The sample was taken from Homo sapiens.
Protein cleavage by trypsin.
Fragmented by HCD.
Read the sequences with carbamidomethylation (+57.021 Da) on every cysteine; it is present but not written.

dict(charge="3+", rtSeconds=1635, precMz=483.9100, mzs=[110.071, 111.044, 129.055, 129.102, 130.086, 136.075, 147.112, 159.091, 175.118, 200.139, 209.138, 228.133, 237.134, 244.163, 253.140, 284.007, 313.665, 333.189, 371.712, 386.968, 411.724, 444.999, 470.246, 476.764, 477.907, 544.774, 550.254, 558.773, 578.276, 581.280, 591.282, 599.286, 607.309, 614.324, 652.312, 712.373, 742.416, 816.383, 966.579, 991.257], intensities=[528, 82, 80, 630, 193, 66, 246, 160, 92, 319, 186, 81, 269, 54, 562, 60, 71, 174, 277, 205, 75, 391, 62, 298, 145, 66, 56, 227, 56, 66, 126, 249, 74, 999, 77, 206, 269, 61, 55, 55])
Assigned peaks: y1 (147.112), y2 (333.189), y3 (470.246), y4 (599.286), y5 (712.373), b2 (237.134), b9^2+ (558.773), y1-18 (129.102), y1-17 (130.086), y4-18 (581.280), b5-18 (591.282), b9-17^2+ (550.254), a2 (209.138), precursor-17^3+ (477.907), H immonium (110.071), W immonium (159.091)
Peptide call: HVKDEQIEHWK picked at isotope +1
Estimated probability: 60%
Next best: HVKDEQ(+0.98)IEHWK, 30%
Protein match: Lysine-specific histone demethylase 1A (KDM1A, O60341) | Organism: Homo sapiens | Measured neutral mass: 1448.708 Da (M+1 peak)